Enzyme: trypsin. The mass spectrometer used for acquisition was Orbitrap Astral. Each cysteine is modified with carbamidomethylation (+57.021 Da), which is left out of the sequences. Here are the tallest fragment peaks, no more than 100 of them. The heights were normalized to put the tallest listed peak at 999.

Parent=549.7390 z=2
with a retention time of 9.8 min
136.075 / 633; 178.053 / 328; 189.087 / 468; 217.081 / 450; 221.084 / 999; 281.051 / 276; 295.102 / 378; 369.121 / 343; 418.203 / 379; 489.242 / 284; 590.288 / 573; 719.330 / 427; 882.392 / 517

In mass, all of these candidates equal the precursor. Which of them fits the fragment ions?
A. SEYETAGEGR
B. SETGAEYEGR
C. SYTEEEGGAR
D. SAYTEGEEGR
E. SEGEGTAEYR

A
Per candidate, the matched b and y ions number 6 for A, 2 for B, 1 for C, 0 for D and 2 for E.

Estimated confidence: confident, 99%
Assigned peaks:
136.08 → imm. Y
189.09 → a2
217.08 → b2
418.20 → y4
489.24 → y5
590.29 → y6
719.33 → y7
882.39 → y8